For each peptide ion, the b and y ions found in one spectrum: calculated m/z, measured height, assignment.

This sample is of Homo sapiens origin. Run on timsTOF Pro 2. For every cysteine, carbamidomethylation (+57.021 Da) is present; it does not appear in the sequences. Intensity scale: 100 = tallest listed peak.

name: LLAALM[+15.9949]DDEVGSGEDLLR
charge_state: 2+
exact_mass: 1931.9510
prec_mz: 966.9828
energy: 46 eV
peaks:
  - [298.213, 100, "b3"]
  - [369.250, 72, "b4"]
  - [401.287, 59, "y3"]
  - [482.334, 40, "b5"]
  - [516.314, 19, "y4"]
  - [629.369, 33, "b6"]
  - [645.357, 8, "y5"]
  - [702.378, 53, "y6"]
  - [744.396, 41, "b7"]
  - [789.410, 38, "y7"]
  - [846.432, 20, "y8"]
  - [859.423, 14, "b8"]
  - [945.500, 39, "y9"]
  - [988.466, 51, "b9"]
  - [1074.543, 51, "y10"]
  - [1087.534, 40, "b10"]
  - [1144.555, 51, "b11"]
  - [1189.570, 41, "y11"]
  - [1304.596, 45, "y12"]
  - [1417.651, 21, "b14"]
  - [1451.632, 47, "y13"]
  - [1564.716, 19, "y14"]

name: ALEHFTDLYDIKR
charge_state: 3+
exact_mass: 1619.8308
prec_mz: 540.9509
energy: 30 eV
peaks:
  - [208.653, 31, "y3^2"]
  - [303.214, 36, "y2"]
  - [347.698, 29, "y5^2"]
  - [404.240, 26, "y6^2"]
  - [407.690, 22, "b7^2"]
  - [416.298, 26, "y3"]
  - [451.230, 20, "b4"]
  - [461.753, 25, "y7^2"]
  - [512.277, 24, "y8^2"]
  - [531.325, 100, "y4"]
  - [585.811, 27, "y9^2"]
  - [598.298, 10, "b5"]
  - [654.341, 53, "y10^2"]
  - [694.388, 90, "y5"]
  - [699.346, 11, "b6"]
  - [718.862, 23, "y11^2"]
  - [775.404, 24, "y12^2"]
  - [807.472, 21, "y6"]
  - [814.373, 62, "b7"]
  - [922.499, 22, "y7"]
  - [927.457, 58, "b8"]
  - [1023.547, 28, "y8"]
  - [1090.520, 4, "b9"]
  - [1170.615, 11, "y9"]
  - [1205.547, 14, "b10"]

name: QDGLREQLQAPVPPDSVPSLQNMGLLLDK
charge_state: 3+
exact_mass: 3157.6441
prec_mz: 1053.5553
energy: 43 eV
peaks:
  - [375.224, 52, "y3"]
  - [570.299, 42, "b5"]
  - [618.820, 75, "b11^2"]
  - [658.413, 20, "y6"]
  - [664.866, 51, "y12^2"]
  - [668.354, 100, "b12^2"]
  - [716.881, 59, "b13^2"]
  - [827.401, 58, "b7"]
  - [866.437, 20, "b16^2"]
  - [912.482, 98, "y17^2"]
  - [915.971, 31, "b17^2"]
  - [940.485, 44, "b8"]
  - [1010.543, 54, "y19^2"]
  - [1031.555, 48, "y9"]
  - [1046.061, 38, "y20^2"]
  - [1068.543, 20, "b9"]
  - [1128.585, 28, "b21^2"]
  - [1139.580, 43, "b10"]
  - [1328.724, 45, "y12"]
  - [1335.702, 34, "b12"]
  - [1429.776, 45, "y26^2"]